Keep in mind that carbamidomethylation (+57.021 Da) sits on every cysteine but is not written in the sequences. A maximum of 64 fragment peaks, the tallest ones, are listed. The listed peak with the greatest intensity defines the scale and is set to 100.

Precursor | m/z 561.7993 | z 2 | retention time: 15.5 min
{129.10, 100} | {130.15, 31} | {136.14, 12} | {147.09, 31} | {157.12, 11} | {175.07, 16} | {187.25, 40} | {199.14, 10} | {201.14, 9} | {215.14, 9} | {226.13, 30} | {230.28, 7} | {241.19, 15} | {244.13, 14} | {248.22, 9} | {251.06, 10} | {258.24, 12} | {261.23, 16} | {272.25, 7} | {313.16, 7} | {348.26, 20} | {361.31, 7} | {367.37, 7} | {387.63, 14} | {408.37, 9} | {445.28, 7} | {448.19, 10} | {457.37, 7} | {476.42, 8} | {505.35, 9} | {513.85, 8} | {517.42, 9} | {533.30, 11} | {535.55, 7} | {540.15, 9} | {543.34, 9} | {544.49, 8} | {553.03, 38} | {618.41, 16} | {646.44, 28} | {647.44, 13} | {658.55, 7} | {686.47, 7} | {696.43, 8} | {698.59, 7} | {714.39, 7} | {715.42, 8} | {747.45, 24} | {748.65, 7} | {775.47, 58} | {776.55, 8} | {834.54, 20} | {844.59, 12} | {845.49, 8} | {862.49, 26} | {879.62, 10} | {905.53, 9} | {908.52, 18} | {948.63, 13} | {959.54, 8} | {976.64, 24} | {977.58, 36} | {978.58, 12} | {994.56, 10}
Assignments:
147.09 y1
261.23 y2
348.26 y3
647.44 y6
258.24 b2
476.42 b4
533.30 b5
646.44 b6
775.47 b7
862.49 b8
976.64 b9
129.10 y1-H2O
241.19 b2-NH3
844.59 b8-H2O
959.54 b9-NH3
230.28 a2
505.35 a5
618.41 a6
747.45 a7
834.54 a8
553.03 precursor-H2O²⁺
776.55 b7 M+1
Best hit: TRFAGLESNK (99%)
Mods: none | Formula: C48H79N15O16 | Error: +1.0 ppm | Neutral mass: 1121.584 Da | Order not fixed by the main ion series: T1-R2, F3-A4

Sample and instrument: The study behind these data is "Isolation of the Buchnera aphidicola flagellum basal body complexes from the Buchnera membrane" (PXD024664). The specimen is from Buchnera aphidicola str. APS (Acyrthosiphon pisum). Sample details: strain: APS (symbiont of Acyrthosiphon pisum); material: Buchnera cells isolated from pea aphids; host: Acyrthosiphon pisum line LSR1, 4th instar. Proteins were proteolysed with trypsin. These spectra were measured on Orbitrap Fusion. Fragment m/z values are accurate only to about 0.5.